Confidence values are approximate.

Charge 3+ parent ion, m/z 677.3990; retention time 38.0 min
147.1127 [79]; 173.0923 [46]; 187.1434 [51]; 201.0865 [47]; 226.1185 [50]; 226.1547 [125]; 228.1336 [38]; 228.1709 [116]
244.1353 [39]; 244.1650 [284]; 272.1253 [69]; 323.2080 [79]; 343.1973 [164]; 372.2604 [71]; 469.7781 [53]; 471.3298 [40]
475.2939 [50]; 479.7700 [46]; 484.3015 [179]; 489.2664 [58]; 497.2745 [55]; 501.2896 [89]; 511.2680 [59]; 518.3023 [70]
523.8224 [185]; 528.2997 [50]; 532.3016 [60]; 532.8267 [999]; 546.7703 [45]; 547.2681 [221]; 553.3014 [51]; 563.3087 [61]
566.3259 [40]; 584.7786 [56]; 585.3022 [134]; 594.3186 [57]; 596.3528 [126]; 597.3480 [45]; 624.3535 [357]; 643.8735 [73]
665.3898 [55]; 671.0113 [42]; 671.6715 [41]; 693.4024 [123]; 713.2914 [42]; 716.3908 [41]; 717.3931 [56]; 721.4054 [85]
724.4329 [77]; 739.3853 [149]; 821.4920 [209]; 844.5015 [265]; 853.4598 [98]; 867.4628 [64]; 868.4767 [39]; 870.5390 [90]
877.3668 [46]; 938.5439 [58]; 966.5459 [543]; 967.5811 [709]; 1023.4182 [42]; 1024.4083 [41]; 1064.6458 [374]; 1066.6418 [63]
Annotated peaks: 147.1127 y1, 226.1547 y2-H2O, 228.1709 b2, 244.1650 y2, 323.2080 internal PPK, 343.1973 b3, 372.2604 y3, 471.3298 y4, 475.2939 y9-H2O^2, 484.3015 y9^2, 497.2745 internal PGTQL, 511.2680 internal PPKGM, 523.8224 y10-H2O^2, 532.3016 b10^2, 532.8267 y10^2, 624.3535 internal PPKGMI, 844.5015 y16^2, 853.4598 b8, 870.5390 y8, 938.5439 a9, 966.5459 b9, 1064.6458 y10
Sequences that fit:
1. VKDPPKGMIPPGTQLVKPK - firm
PTMs: none
Chemical formula: C93H160N24O24S
Theoretical neutral mass: 2029.1758 Da
Mass error: -0.3 ppm
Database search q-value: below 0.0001
From protein: E3 ubiquitin-protein ligase MYCBP2 (Mycbp2, Q7TPH6)
Location: 2437-2455
Precursor neutral mass: 2029.175 Da
Order taken from the database: V1-K2, P4-M8, G12-L15

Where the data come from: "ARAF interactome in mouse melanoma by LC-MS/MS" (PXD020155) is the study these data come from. Derived from Mus musculus. Experimental condition: strain: NRAS-mutated mouse melanoma cells; material: cultured melanoma cells; medium: HAM F-12 with 10% fetal bovine serum; extract: anti-ARAF immunoprecipitation, on-bead tryptic digest. Proteolysis was carried out with trypsin. Spectra were acquired by HCD fragmentation; the instrument was Q Exactive HF-X.